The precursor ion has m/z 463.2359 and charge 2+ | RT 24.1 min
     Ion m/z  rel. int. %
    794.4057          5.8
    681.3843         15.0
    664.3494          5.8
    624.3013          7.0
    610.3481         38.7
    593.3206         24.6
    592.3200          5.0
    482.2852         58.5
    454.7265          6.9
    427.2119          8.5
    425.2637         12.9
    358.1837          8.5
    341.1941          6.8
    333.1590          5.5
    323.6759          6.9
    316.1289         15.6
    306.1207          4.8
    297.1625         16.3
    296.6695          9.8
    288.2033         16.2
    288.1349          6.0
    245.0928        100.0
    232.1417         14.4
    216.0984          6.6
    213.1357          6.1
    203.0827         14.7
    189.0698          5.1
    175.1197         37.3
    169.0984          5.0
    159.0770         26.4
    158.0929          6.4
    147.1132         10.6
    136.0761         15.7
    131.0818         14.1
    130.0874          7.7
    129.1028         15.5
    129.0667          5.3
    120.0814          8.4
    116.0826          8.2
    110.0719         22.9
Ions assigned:
175.1197	y1
288.2033	y2
425.2637	y3
482.2852	y4
610.3481	y5
681.3843	y6
341.1941	y6++
245.0928	b2
316.1289	b3
158.0929	y1-NH3
593.3206	y5-NH3
297.1625	y5-NH3++
664.3494	y6-NH3
288.1349	a3
454.7265	precursor-NH3++
110.0719	imm H
120.0814	imm F
ID: FD[Dehydrated]AQGHLR
Conf.: probable
Modifications: dehydration on D2 | Theoretical neutral mass: 924.4566 Da | Intensity explained: 65% | Bond coverage: 6 of 7 | Protein match: Phosphoenolpyruvate carboxykinase, cytosolic [GTP] (PCK1, P35558) | Protein positions: 317-324 | Protein's organism: Homo sapiens

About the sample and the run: The analysed material came from Homo sapiens. Digestion protease: trypsin. Acquired on Q Exactive with HCD.